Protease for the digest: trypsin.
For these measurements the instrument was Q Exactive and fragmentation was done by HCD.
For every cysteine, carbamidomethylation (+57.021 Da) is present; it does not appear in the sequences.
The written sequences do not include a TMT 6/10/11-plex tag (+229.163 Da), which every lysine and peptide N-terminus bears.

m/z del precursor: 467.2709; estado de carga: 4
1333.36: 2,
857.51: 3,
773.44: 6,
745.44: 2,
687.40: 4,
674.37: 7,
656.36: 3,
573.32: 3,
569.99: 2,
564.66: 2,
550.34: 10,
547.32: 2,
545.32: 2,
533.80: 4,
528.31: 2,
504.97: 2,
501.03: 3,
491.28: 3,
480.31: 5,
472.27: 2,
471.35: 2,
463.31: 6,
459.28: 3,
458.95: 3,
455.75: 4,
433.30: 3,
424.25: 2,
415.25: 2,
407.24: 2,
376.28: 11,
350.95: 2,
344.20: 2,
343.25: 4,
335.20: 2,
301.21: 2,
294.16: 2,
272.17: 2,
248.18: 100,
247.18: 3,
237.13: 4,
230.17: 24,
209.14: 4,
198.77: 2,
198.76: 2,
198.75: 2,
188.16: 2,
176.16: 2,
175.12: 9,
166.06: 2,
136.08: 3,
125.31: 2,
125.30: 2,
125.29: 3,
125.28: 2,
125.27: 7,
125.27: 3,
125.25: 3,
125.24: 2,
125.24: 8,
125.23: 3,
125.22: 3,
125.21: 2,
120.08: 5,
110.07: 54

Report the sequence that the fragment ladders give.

The neutral mass is 1865.054 Da for the 4+ precursor at m/z 467.2709.

y ladder, read from the C-terminal end, beginning with water plus a proton (19.018):
y1 376.28: +357.26 = K(+229.16)
y2 463.31: +87.03 = S
y3 550.34: +87.03 = S
y4 687.40: +137.06 = H
y6 857.51: +170.11 = a gap consistent with A + V, or G + L/I
How far from the last y ion to MH+? 1008.55 = a gap, left open

With a proton (1.007) as the starting point, the b ladder from the N-terminus reads:
b1 301.21: +300.20 = A with the terminal +229.16
b2 415.25: +114.04 = N
b3 472.27: +57.02 = G
b4 573.32: +101.05 = T
b5 674.37: +101.05 = T
b6 773.44: +99.07 = V

Between the cleavages of b 773.44 and y 857.51, by the precursor mass: 236.12 = a gap consistent with H + V

Reading, N- to C-terminus: ANGTTV<236.12><170.11>HSSK (unresolved stretches are given as masses).

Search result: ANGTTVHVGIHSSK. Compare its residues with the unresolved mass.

HV accounts for the 236.12 gap (calc. 236.127).
GI accounts for the 170.11 gap (calc. 170.106).
Whole peptide: calculated 1865.052 Da, measured 1865.054.

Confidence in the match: high, 99%
Annotated peaks: 376.28 is y1, 463.31 is y2, 550.34 is y3, 687.40 is y4, 344.20 is y4(2+), 857.51 is y6, 547.32 is y8(2+), 301.21 is b1, 415.25 is b2, 472.27 is b3, 573.32 is b4, 674.37 is b5, 773.44 is b6, 455.75 is b7(2+), 533.80 is b9(2+), 335.20 is y4-H2O(2+), 656.36 is b5-H2O, 545.32 is a4, 745.44 is a6, 294.16 is int(HVG), 407.24 is int(HVGI), 110.07 is H immonium, 230.17 is intact tag